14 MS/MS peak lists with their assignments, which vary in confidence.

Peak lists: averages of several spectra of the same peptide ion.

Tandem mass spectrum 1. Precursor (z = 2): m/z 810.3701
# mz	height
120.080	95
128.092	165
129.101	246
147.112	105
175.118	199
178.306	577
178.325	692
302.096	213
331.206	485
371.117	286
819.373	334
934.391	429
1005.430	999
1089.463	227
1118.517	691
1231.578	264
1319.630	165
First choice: N[Deamidated]GESLLADNMQDGVR
How sure: almost certain
Interpreted peaks:
ion	m/z
y9	1005.430
y10	1118.517
y3	331.206
y8	934.391
y7	819.373
b4-H2O	371.117
b3	302.096
y1	175.118

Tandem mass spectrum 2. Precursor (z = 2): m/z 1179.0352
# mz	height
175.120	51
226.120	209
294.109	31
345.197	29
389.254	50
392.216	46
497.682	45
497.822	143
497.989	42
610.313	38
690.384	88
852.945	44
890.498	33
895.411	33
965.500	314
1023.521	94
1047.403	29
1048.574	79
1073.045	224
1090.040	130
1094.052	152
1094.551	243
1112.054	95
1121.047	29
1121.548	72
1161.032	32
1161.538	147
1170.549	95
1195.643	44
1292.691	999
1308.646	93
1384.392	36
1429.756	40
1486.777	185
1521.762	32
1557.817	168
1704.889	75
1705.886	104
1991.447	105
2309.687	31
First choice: MT[Phospho]N[Deamidated]PQFAGHPFGTTVTAETLR
How sure: almost certain
Interpreted peaks:
ion	m/z
y12	1292.691
y18²⁺	965.500
internal-PQ	226.120
y14	1486.777
y15	1557.817
y16 iso1	1705.886
y6	690.384
y10	1048.574
y16	1704.889
y1	175.120
y3	389.254
y11	1195.643
y16²⁺	852.945
y13	1429.756
y8	890.498

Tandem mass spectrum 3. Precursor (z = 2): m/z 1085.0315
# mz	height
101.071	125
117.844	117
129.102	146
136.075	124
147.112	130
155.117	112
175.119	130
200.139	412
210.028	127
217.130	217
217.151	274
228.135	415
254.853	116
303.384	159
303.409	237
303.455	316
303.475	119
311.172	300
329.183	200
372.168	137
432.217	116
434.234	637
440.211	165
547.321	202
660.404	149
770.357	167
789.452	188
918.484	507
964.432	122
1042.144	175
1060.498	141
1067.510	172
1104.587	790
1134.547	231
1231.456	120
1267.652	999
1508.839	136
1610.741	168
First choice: NLTETDN[Deamidated]LYSVEELIGTTR
How sure: almost certain
Interpreted peaks:
ion	m/z
y11	1267.652
y10	1104.587
y4	434.234
y8	918.484
b2	228.135
a2	200.139
b3-H2O	311.172
y5	547.321
b3	329.183
y7	789.452
b4-H2O	440.211
y6	660.404
y1	175.119
Imm-Y	136.075

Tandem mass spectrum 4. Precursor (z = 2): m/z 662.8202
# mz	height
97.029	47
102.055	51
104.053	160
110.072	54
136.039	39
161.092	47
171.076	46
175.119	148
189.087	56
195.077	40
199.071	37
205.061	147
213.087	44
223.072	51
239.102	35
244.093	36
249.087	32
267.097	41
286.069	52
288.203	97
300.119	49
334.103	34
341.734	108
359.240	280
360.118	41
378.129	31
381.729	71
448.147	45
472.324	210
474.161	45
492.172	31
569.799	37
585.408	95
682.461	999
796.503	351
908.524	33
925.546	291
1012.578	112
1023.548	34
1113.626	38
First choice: MT[Phospho]SENPLLALR
How sure: highly likely
Interpreted peaks:
ion	m/z
y6	682.461
y7	796.503
y8	925.546
y3	359.240
y4	472.324
Imm-M	104.053
y1	175.119
y9	1012.578
y6²⁺	341.734
y2	288.203
y5	585.408
Imm-E	102.055
internal-EN	244.093
y8-NH3	908.524

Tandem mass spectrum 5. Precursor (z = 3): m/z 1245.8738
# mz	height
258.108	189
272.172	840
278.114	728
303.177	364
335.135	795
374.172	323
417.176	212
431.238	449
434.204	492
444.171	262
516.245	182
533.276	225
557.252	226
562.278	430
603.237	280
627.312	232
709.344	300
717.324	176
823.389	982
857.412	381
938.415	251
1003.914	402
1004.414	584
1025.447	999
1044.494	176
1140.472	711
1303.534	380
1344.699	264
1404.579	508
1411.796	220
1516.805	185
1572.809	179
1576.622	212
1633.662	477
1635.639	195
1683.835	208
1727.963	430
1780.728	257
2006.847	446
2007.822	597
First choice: NYGVVYDVTSW[Oxidation]TDVLPEFGGDTYDSDN[Deamidated]FMQQR
How sure: highly likely
Interpreted peaks:
ion	m/z
b3	335.135
b2	278.114
y17	2007.822
y17²⁺	1004.414
y24-H2O²⁺	1404.579
b4	434.204
y3	431.238
y4	562.278
y2	303.177
internal-PEF	374.172
y5	709.344
internal-PEFGGD	603.237
b5	533.276
b4-NH3	417.176
b5-NH3	516.245

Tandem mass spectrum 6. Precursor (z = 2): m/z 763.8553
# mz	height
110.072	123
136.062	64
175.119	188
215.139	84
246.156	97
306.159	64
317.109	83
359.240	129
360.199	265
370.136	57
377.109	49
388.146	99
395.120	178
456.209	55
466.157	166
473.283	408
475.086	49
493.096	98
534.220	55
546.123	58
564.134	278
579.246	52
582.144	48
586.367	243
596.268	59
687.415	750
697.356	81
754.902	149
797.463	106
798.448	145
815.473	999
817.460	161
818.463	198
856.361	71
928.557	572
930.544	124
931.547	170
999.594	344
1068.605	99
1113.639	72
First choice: MS[Phospho]N[Deamidated]NALQTIINAR
How sure: highly likely
Interpreted peaks:
ion	m/z
y7	815.473
y6	687.415
y8	928.557
y4	473.283
y9	999.594
y3	360.199
y5	586.367
y1	175.119
y7-NH3	798.448
y7-H2O	797.463
y2	246.156
internal-TI	215.139
y10	1113.639

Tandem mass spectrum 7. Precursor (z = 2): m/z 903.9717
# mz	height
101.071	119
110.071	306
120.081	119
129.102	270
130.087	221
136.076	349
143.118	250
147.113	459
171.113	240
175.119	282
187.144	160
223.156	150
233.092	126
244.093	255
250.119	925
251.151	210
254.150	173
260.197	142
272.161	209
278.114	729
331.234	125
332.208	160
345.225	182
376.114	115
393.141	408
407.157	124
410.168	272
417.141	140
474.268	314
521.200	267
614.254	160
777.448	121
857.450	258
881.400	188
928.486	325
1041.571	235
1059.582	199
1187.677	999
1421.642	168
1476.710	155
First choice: NYDQVPANKPIVDAIK + a sodium ion in place of a proton (+21.982 Da) (site open)
How sure: almost certain
Interpreted peaks:
ion	m/z
y11	1187.677
a2	250.119
b2	278.114
y1	147.113
b3	393.141
Imm-Y	136.076
y1-H2O	129.102
b4	521.200
internal-DQ	244.093
y1-NH3	130.087
b13	1476.710
y2	260.197
y3	331.234
internal-YDQ	407.157
y7	777.448
Imm-Q	101.071
b3-NH3	376.114

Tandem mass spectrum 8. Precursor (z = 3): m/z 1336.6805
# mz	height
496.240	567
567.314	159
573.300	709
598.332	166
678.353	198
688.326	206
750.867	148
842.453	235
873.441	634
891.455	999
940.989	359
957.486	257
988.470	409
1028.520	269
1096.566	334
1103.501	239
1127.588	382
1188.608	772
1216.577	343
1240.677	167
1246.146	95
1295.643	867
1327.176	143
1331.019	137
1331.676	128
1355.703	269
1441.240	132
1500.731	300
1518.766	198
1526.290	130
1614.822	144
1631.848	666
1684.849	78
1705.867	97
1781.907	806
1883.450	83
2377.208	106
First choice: NKGVQAMLDAVIDYLPSPVDVPAIN[Deamidated]GILDDGKDTPAER
How sure: highly likely
Interpreted peaks:
ion	m/z
b23-H2O²⁺	1188.608
y5	573.300
b15	1631.848
y8	873.441
internal-PSPVD	496.240
y9	988.470
b11	1127.588
y11	1216.577
b10	1028.520
b13	1355.703
b9	957.486
y10	1103.501
b8	842.453
y6	688.326
b14	1518.766
b13²⁺	678.353
b12	1240.677
b6	598.332
internal-PAIN[Deamidated]GI	567.314
y15	1614.822
y25²⁺	1327.176
parent-NH3³⁺	1331.019
y27²⁺	1441.240
y29²⁺	1526.290
b26-NH3²⁺	1331.676
y23	2377.208
y32²⁺	1705.867
y36²⁺	1883.450

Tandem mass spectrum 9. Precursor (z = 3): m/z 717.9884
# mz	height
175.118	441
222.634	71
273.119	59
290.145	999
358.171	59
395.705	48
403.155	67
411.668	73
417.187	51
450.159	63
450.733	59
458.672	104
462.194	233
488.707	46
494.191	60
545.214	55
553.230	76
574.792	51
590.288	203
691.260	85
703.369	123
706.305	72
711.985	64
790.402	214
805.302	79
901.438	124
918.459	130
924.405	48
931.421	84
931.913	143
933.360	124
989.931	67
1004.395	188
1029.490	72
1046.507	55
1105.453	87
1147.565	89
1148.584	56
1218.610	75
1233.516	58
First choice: MREC[Carbamidomethyl]NNQATQ[Deamidated]QSLKGDDR
How sure: more likely than not
Alternative assignments: MREC[Carbamidomethyl]NN[Deamidated]QATQQSLKGDDR (less likely)
These differ only in where the modification sits.
Interpreted peaks (first sequence):
ion	m/z
y2	290.145
y1	175.118
y4	462.194
y7	790.402
y5	590.288
b8	1004.395
b16²⁺	931.913
y8	918.459
y8-NH3	901.438
b7	933.360
y6	703.369
b7-NH3²⁺	458.672
b9	1105.453
b5	691.260
b6	805.302
b9²⁺	553.230
y9-H2O	1029.490
b6²⁺	403.155
parent-H2O³⁺	711.985
b8-NH3²⁺	494.191
y8-H2O²⁺	450.733
y2-NH3	273.119
b3	417.187
y10²⁺	574.792
y16-NH3²⁺	924.405
y7²⁺	395.705

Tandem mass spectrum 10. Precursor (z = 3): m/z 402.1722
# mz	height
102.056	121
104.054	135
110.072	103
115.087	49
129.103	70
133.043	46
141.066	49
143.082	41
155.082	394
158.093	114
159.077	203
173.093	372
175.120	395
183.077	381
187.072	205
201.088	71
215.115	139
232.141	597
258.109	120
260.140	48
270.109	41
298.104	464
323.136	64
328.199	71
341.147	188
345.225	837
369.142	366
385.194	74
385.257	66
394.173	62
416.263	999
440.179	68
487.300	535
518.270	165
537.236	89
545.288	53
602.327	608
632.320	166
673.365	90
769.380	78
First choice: MSGC[Carbamidomethyl]HSC[Carbamidomethyl]PIR
How sure: highly likely
Interpreted peaks:
ion	m/z
y1	175.120
y5	632.320
Imm-M	104.054
y1-NH3	158.093
Imm-H	110.072
y9²⁺	537.236
y6	769.380
y6²⁺	385.194
y3	385.257
y4	545.288
Imm-C(cam)	133.043

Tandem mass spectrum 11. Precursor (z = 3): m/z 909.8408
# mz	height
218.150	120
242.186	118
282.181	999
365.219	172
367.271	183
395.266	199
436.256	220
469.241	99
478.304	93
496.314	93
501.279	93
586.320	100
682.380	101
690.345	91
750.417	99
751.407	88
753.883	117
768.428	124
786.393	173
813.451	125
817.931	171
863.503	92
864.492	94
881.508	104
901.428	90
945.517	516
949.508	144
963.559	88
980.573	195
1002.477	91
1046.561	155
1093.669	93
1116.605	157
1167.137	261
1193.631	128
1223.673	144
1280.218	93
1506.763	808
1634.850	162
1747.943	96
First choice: PALLTGNTIVIKPSEFTPNNAIAFAK
How sure: almost certain
Interpreted peaks:
ion	m/z
b3	282.181
y14	1506.763
y9	945.517
y22²⁺	1167.137
y4	436.256
b4	395.266
b10	980.573
a4	367.271
y3	365.219
y15²⁺	817.931
y15	1634.850
y21²⁺	1116.605
y10	1046.561
y23²⁺	1223.673
y11	1193.631
b8	768.428
y2	218.150
internal-IK	242.186
y14²⁺	753.883
b9	881.508
b8-H2O	750.417
y16	1747.943
b9-NH3	864.492
b11	1093.669
y24²⁺	1280.218
b5-H2O	478.304
b5	496.314
b9-H2O	863.503
b8-NH3	751.407
b10-NH3	963.559

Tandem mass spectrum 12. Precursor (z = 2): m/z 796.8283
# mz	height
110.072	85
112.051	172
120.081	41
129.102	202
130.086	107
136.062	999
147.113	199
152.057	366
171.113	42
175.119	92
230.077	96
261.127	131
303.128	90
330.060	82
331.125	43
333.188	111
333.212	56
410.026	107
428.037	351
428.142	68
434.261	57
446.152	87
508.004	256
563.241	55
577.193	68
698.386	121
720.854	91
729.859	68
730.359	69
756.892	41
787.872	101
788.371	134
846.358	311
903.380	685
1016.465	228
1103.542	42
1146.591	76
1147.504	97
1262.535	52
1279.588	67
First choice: NN[Deamidated]TDMLGPGEDDTGR
How sure: about even
Alternative assignments: N[Deamidated]NTDMLGPGEDDTGR (about even)
These differ only in where the modification sits.
Interpreted peaks (first sequence):
ion	m/z
y9	903.380
y8	846.358
y10	1016.465
y3	333.188
y11	1147.504
b2	230.077
y1	175.119
a3	303.128
b4	446.152
b4-H2O	428.142
b5	577.193
y5	563.241
y12	1262.535
b3	331.125

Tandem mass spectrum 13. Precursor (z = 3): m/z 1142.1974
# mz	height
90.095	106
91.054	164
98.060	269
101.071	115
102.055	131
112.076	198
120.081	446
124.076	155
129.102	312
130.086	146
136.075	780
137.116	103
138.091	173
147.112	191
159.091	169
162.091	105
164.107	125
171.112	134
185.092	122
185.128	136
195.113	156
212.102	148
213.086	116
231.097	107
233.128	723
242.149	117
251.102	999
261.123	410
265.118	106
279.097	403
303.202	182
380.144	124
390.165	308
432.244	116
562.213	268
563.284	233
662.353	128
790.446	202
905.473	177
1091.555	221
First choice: N[Deamidated]YTPYEGDESFLAGATEATTTLWDKVMEGVK
How sure: highly likely
Interpreted peaks:
ion	m/z
a2	251.102
Imm-Y	136.075
internal-PY-CO	233.128
Imm-F	120.081
internal-PY	261.123
b2	279.097
y1-H2O	129.102
internal-PYE	390.165
internal-PYEGD	562.213
y5	563.284
y9	1091.555
y7	790.446
y1	147.112
y3	303.202
y8	905.473
Imm-W	159.091
y1-NH3	130.086
internal-LA	185.128
Imm-E	102.055
y6	662.353
b3	380.144
internal-LAG	242.149
internal-TE-H2O	213.086
y4	432.244
internal-TE	231.097
internal-YT	265.118

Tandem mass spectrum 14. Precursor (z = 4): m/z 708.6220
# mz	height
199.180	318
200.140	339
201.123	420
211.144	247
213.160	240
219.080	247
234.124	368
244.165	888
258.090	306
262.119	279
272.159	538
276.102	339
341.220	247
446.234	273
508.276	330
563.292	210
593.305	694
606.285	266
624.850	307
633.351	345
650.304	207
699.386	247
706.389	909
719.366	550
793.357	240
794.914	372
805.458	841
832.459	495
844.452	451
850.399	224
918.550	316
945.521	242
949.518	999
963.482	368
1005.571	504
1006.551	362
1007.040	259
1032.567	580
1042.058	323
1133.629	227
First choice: MSGINFVANPLVNIHLQGRFDTYPK
How sure: highly likely
Interpreted peaks:
ion	m/z
y16²⁺	949.518
y2	244.165
y14²⁺	844.452
y13²⁺	794.914
y17²⁺	1006.551
y16³⁺	633.351
b3	276.102
y4	508.276
y18²⁺	1042.058
b3-H2O	258.090
y5-NH3	606.285
y17²⁺ iso1	1007.040
b2	219.080
b6	650.304

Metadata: The sample material stems from Escherichia coli. The data were collected using HCD fragmentation.